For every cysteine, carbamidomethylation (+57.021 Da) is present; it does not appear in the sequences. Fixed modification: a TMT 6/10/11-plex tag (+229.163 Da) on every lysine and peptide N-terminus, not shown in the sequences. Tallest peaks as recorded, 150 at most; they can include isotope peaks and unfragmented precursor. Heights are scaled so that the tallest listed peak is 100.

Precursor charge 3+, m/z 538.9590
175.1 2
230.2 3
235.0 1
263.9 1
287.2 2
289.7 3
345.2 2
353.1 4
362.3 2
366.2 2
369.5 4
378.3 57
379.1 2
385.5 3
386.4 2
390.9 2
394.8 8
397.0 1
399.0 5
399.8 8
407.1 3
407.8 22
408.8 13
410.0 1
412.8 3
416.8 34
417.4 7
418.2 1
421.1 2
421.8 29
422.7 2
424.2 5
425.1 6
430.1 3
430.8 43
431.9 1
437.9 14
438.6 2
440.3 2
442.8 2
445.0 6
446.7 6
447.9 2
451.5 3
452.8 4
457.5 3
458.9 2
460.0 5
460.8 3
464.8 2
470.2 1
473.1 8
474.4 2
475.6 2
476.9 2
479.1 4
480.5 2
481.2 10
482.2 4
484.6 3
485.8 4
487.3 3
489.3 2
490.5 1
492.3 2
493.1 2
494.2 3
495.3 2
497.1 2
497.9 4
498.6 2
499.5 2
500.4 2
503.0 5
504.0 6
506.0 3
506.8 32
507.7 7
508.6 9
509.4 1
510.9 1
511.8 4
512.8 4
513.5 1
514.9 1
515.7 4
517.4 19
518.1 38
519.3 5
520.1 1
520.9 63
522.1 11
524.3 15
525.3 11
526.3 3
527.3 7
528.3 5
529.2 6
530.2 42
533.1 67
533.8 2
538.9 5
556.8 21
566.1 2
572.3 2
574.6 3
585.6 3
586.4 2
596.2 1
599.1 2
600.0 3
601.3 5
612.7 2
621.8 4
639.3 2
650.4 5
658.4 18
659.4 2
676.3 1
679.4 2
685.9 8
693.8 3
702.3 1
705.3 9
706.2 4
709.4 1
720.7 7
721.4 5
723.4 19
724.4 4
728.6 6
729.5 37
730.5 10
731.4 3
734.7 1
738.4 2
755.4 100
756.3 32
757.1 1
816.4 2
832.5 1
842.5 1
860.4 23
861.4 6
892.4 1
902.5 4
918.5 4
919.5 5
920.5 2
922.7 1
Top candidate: GHTPTHPGALNQR
Match probability: 99%
Molecular formula: C66[13C]4H112N23[15N]O20; Precursor mass error: -2.3 ppm; Intensity explained: 40%; From protein: Heparan sulfate proteoglycan 2 (Hspg2, F1LTJ5); Protein positions: 664-676; Observed mass: 1613.855 Da; Order not fixed by the main ion series: G1-H2, T3-T5, L10-Q12
Fragment assignments: 378.3 y7 2+ | 421.8 b6-H2O 2+ | 424.2 b2 | 430.8 b6 2+ | 481.2 b12 3+ | 530.2 y4 | 533.1 parent-H2O 3+ | 601.3 y5 | 658.4 y6 | 659.4 y6 13C | 705.3 b5-H2O | 706.2 b5-H2O 13C | 723.4 b5 | 724.4 b5 13C | 755.4 y7 | 756.3 y7 13C | 860.4 b6 | 861.4 b6 13C

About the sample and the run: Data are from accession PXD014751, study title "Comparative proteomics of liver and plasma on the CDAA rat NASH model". The origin of the sample is Rattus norvegicus. Sample details: strain: Han Wistar (RjHan:WI); time: 12 weeks on diet; diet: CDAA and CSAA animals mixed in one TMT plex. Cleavage enzyme: trypsin. Setup: Orbitrap Fusion Lumos, CID. Fragment tolerance: 0.5 m/z.